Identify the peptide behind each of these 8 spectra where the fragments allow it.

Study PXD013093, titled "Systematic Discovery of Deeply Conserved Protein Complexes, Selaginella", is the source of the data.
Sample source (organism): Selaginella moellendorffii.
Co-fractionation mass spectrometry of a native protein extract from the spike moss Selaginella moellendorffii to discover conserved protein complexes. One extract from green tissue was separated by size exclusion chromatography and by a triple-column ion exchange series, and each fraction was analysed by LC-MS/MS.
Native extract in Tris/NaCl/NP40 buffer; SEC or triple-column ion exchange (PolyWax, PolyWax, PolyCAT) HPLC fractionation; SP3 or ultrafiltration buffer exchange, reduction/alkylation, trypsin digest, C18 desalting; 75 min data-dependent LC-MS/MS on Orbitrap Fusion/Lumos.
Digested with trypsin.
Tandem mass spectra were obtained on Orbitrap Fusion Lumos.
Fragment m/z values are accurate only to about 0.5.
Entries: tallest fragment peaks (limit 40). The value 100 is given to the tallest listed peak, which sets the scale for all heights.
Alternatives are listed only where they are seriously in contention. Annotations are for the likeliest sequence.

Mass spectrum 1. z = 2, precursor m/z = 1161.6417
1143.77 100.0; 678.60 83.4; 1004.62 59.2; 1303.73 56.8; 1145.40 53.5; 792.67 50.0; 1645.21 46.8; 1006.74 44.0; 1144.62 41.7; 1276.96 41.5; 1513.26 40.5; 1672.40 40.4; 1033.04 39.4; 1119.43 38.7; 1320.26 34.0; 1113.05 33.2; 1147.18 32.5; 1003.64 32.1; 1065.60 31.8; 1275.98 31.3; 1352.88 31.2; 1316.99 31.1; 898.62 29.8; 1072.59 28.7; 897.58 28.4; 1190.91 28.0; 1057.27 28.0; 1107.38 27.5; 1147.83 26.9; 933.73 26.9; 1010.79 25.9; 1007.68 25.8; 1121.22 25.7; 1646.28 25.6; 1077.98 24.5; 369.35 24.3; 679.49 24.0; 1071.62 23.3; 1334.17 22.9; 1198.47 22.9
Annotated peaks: y3 +PPR at 369.35 | y6 +PPD at 678.60 | y7 +N at 792.67 | y9 +TL at 1006.74 | y10 +A at 1077.98 | y11 +L at 1190.91 | b12 at 1316.99 | b15 +TLN at 1645.21 | y6 isotope at 679.49 | y9 isotope at 1007.68 | b15 isotope at 1646.28
Best hit: QLEIYTTAVLLATLNPPDPPR (confidence 90%)
Residues the ladder does not order: Q1-L10, T13-L14, P16-D18, P19-R21

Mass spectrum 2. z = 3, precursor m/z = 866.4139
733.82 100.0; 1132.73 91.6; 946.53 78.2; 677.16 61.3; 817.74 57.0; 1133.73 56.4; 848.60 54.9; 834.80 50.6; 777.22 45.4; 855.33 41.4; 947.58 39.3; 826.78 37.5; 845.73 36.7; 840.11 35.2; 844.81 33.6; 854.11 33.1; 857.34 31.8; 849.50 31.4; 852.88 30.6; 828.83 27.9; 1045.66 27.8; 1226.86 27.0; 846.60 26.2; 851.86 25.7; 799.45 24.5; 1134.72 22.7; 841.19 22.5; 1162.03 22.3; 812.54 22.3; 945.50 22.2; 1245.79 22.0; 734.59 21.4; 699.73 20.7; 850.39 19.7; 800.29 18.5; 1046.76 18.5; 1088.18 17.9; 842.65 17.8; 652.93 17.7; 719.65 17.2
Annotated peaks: y6 at 799.45 | y7 +M[Oxidation] at 946.53 | y8 +V at 1045.66 | y9 +S at 1132.73 | y10 +I at 1245.79 | b8 at 852.88 | b12++ at 677.16 | b13++ +I at 733.82 | b14++ +S at 777.22 | b15++ +V at 826.78 | b19++ at 1088.18 | b20++ +M[Oxidation] at 1162.03 | y7 isotope at 947.58 | y8 isotope at 1046.76 | y9 isotope at 1133.73
Best hit: LDGLRPSLDEQQISVM[Oxidation]DNFM[Oxidation]EK (confidence 45%); alternatively LDGLRPSLDEQQLSVM[Oxidation]DNFM[Oxidation]EK (confidence 45%)
I/L variants: identical fragment masses.

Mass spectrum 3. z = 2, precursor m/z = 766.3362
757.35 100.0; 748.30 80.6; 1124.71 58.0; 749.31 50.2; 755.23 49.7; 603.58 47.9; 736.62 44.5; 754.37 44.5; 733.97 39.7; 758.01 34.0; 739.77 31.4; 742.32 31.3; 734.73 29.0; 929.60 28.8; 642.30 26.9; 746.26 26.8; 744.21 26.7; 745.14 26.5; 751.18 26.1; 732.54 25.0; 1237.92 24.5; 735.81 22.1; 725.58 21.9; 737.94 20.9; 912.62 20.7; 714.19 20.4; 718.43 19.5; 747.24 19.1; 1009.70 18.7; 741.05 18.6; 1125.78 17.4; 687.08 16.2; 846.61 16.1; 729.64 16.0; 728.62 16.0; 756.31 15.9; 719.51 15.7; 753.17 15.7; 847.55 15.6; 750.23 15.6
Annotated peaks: y5 at 603.58 | y6 +E at 732.54 | y7 +N at 846.61 | y8 +Y at 1009.70 | y9 +D at 1124.71 | b7 at 929.60 | b7-NH3 at 912.62 | precursor-H2O++ at 757.35 | y9 isotope at 1125.78
Best hit: M[Oxidation]FIDYNEPETEK (confidence 99%)
Taxon: Selaginella moellendorffii; Residues the ladder does not order: M1-I3, P8-K12

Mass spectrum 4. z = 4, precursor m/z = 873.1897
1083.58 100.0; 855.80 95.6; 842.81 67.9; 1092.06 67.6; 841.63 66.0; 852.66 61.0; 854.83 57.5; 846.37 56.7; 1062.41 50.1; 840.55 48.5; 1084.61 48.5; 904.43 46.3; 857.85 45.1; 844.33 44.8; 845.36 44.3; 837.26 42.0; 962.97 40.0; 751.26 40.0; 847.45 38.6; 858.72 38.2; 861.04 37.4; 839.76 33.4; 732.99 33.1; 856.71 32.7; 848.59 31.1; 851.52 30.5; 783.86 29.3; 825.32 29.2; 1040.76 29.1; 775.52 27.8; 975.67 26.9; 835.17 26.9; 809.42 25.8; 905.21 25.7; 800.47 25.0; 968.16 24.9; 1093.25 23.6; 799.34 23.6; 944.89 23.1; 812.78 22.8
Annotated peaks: y17++ at 783.86 | y19++ +QI at 904.43 | b18++ at 962.97
Best hit: LEESEAARPEVASSNIQITRPDPGTGPGAGAAGQR (confidence 60%)

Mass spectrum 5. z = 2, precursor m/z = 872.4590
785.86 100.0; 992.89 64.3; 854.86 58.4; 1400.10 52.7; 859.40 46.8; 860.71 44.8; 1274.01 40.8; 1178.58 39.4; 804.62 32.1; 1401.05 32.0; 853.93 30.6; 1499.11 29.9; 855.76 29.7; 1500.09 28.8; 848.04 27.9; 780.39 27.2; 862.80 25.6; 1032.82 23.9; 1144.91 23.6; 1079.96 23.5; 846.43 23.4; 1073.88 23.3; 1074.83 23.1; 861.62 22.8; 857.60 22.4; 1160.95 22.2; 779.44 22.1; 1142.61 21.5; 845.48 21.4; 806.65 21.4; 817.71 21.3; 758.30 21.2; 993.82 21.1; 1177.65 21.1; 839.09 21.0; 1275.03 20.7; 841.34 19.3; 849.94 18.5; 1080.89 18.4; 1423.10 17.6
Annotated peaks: y6 at 804.62 | y8 +DI at 1032.82 | y12++ at 779.44 | y9-H2O at 1142.61 | b10-H2O at 1178.58
Best hit: VSYSFQDIQQLLFR (confidence 90%)
Residues the ladder does not order: V1-S2, Y3-Q6, D7-I8, Q9-R14

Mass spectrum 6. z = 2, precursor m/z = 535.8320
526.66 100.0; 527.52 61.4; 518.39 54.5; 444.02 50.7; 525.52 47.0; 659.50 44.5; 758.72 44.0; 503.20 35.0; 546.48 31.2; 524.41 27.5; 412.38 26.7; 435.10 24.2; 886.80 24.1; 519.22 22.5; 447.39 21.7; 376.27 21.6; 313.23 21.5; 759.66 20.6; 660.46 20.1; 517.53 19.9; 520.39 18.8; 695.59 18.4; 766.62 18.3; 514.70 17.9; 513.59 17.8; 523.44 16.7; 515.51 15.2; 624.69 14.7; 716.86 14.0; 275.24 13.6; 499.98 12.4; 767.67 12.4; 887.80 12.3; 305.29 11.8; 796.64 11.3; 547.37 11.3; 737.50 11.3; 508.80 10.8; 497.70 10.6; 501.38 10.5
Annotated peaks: y3 +SAK at 305.29 | y4 +A at 376.27 | y5 +A at 447.39 | y6 +V at 546.48 | y7 +I at 659.50 | y8 +V at 758.72 | y9 +Q at 886.80 | y9++ at 444.02 | b3 +IAQ at 313.23 | b4 +V at 412.38 | b5 +I at 525.52 | b7 +VA at 695.59 | b8 +A at 766.62 | precursor-H2O++ at 526.66 | y6 isotope at 547.37 | y7 isotope at 660.46 | y8 isotope at 759.66 | y9 isotope at 887.80
Best hit: IAQVIVAASAK (confidence 99%)
Taxon: Selaginella moellendorffii; Residues the ladder does not order: I1-A2, S9-K11

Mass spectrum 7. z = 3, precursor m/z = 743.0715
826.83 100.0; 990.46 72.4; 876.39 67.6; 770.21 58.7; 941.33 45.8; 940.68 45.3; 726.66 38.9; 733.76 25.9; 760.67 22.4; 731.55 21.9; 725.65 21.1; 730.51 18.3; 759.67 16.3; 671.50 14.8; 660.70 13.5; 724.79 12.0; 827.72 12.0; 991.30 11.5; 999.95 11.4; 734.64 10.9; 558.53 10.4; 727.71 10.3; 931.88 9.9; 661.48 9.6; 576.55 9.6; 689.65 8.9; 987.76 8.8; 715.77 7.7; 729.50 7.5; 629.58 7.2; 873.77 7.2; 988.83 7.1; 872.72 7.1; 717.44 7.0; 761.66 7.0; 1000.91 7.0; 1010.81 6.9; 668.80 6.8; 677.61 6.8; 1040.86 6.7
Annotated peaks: y11++ at 576.55 | y14++ +NSV at 726.66 | y15++ +S at 770.21 | y16++ +I at 826.83 | y17++ +V at 876.39 | y18++ +E at 940.68 | y19++ +V at 990.46 | b18++ at 941.33 | y14-H2O++ at 717.44
Best hit: FTVEVISNSVIADAHILAEAK (confidence 90%)
Taxon: Selaginella moellendorffii; Residues the ladder does not order: F1-T2, N8-V10, I11-A18, E19-K21

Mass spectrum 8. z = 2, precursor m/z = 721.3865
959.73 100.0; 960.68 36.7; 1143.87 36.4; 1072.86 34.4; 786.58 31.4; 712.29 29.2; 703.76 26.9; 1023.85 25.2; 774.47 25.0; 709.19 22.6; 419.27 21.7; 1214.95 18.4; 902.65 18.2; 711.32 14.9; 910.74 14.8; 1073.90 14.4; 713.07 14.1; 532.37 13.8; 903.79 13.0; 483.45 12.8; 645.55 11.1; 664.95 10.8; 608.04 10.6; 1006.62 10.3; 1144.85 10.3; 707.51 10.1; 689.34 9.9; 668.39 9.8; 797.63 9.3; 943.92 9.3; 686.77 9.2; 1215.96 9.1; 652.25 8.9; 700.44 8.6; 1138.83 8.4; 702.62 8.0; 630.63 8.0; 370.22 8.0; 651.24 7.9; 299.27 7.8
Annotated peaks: y3 +DER at 419.27 | y4 +L at 532.37 | y5 +L at 645.55 | y6 +E at 774.47 | y7 +Q at 902.65 | y8 +G at 959.73 | y9 +L at 1072.86 | y10 +A at 1143.87 | y11 +A at 1214.95 | y11++ at 608.04 | b3 +NLA at 299.27 | b4 +A at 370.22 | b5 +L at 483.45 | b7 +GQ at 668.39 | b8 +E at 797.63 | b9 +L at 910.74 | b10 +L at 1023.85 | b11 +D at 1138.83 | b10-NH3 at 1006.62 | y7 isotope at 903.79 | y8 isotope at 960.68 | y9 isotope at 1073.90 | y10 isotope at 1144.85 | y11 isotope at 1215.96
Best hit: NLAALGQELLDER (confidence 99%)
Residues the ladder does not order: N1-L2, E12-R13